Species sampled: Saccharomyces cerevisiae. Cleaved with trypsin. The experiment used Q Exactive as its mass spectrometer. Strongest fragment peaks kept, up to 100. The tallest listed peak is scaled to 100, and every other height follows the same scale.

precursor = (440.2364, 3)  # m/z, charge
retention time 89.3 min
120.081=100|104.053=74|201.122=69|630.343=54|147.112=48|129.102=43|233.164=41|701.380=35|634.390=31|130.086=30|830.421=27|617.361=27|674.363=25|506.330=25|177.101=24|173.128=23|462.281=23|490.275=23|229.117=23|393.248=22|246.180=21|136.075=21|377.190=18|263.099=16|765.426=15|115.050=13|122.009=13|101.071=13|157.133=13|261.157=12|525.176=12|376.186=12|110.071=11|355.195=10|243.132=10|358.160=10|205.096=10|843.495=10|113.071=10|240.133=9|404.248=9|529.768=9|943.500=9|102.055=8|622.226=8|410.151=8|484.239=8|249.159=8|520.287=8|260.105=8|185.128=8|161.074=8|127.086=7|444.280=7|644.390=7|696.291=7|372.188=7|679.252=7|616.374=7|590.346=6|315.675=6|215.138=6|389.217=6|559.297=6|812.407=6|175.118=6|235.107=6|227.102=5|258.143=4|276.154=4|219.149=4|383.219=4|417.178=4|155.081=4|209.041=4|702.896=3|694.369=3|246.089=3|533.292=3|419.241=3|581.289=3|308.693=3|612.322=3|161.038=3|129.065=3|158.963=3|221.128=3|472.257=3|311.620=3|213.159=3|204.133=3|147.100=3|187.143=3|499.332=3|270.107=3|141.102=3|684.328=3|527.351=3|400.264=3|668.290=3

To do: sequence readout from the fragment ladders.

Neutral mass 1317.687 Da (precursor m/z 440.2364, 3+).

y ladder, starting at 19.018 for water plus a proton, read from the C-terminus:
y1 147.112: +128.094 = K
y2 276.154: +129.042 = E
y3 404.248: +128.094 = K
y4 533.292: +129.044 = E
y5 630.343: +97.051 = P
y6 701.380: +71.037 = A
y7 830.421: +129.041 = E
y8 943.500: +113.079 = L/I
MH+ minus the last y ion: 375.19 = unidentified residues

For the b series, read from the N-terminus and start from a proton (1.007):
b2 261.157: +260.150 = a gap consistent with F + L/I
b3 376.186: +115.029 = D

What the steps support is [260.150 Da]DLEAPEKEK; they leave the rest open. Any L could be I.

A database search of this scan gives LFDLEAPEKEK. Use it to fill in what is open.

260.150 = LF (calculated 260.152)
The peptide's calculated mass is 1317.682 Da.

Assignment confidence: secure
Fragment matches: y_1 +K 147.11; y_2 +E 276.15; y_3 +K 404.25; y_4 +E 533.29; y_5 +P 630.34; y_5++ 315.68; y_6 +A 701.38; y_7 +E 830.42; y_8 +L 943.50; y_8++ 472.26; y_9++ +D 529.77; b_2 +LF 261.16; b_3 +D 376.19; y_1-H2O 129.10; y_1-NH3 130.09; y_2-H2O 258.14; y_7-H2O 812.41; a_2 233.16; internal-PEK 355.20; internal-DLE 358.16; internal-PEKE 484.24; imm. E 102.06; imm. F 120.08